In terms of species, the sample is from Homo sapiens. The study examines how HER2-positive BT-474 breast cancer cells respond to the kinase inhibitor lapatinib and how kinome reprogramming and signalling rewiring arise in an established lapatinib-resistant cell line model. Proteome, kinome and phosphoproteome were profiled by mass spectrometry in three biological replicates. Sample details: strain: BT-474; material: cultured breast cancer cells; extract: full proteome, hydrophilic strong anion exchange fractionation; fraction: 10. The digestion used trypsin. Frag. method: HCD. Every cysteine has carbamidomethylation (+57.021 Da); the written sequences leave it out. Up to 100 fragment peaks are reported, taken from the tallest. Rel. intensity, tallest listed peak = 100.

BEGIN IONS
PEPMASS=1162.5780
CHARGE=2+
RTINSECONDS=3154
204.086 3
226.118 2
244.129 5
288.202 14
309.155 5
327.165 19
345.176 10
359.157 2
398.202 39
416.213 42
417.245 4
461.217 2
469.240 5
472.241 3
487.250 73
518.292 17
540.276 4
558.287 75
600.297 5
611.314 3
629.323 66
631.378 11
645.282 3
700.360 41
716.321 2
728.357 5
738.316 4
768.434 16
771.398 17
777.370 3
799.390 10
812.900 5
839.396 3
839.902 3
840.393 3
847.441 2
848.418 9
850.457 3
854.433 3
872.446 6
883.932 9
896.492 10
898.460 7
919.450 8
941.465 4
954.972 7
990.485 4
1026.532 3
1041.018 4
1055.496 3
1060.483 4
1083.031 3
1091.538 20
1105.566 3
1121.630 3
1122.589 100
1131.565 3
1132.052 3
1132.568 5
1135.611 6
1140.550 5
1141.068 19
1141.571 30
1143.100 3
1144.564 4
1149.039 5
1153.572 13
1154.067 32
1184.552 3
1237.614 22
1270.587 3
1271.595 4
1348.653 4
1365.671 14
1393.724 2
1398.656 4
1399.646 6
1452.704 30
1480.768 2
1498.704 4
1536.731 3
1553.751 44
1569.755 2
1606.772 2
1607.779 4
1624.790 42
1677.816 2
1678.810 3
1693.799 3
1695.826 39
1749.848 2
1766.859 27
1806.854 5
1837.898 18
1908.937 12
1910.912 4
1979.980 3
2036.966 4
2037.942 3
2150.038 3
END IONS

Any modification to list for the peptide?
Yes. Modification(s): carbamylation on the N-terminus.

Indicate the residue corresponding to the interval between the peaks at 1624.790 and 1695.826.
The observed gap, 71.036, agrees with the residue mass of alanine (A), 71.037.

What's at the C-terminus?
R (arginine).

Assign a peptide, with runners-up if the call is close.
[+43.0058]-VTTAAAAAATSQDPEQHLTELR
Match confidence: 99%

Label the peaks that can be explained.
  288.20 y(2) +LR
  417.25 y(3) +E
  518.29 y(4) +T
  631.38 y(5) +L
  768.43 y(6) +H
  896.49 y(7) +Q
  1122.59 y(9) +PE
  1237.61 y(10) +D
  1365.67 y(11) +Q
  1452.70 y(12) +S
  1553.75 y(13) +T
  1624.79 y(14) +A
  812.90 y(14)++
  1695.83 y(15) +A
  848.42 y(15)++
  1766.86 y(16) +A
  883.93 y(16)++
  1837.90 y(17) +A
  919.45 y(17)++
  1908.94 y(18) +A
  954.97 y(18)++
  1979.98 y(19) +A
  990.49 y(19)++
  1041.02 y(20)++ +T
  1091.54 y(21)++ +T
  244.13 b(2) +[+43.0058]-VT
  345.18 b(3) +T
  416.21 b(4) +A
  487.25 b(5) +A
  558.29 b(6) +A
  629.32 b(7) +A
  700.36 b(8) +A
  771.40 b(9) +A
  872.45 b(10) +T
  1806.85 b(18)
  2150.04 b(21) +TEL
  1105.57 y(9)-NH3
  1348.65 y(11)-NH3
  1536.73 y(13)-NH3
  1606.77 y(14)-H2O
  1677.82 y(15)-H2O
  1678.81 y(15)-NH3
  839.90 y(15)-NH3++
  1749.85 y(16)-NH3
  1083.03 y(21)-NH3++
  226.12 b(2)-H2O
  327.17 b(3)-H2O
  398.20 b(4)-H2O
  469.24 b(5)-H2O
  540.28 b(6)-H2O
  611.31 b(7)-H2O
  854.43 b(10)-H2O
  941.47 b(11)-H2O
  1184.55 b(13)-H2O
  1153.57 prec-H2O++
  1154.07 prec-NH3++
  1607.78 y(14)-H2O iso1

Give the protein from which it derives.
COP9 signalosome complex subunit 7a (COPS7A, Q9UBW8), residues 222 to 243.

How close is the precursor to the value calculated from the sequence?
m/z calculated: 1162.5775. Resulting error: +0.4 ppm.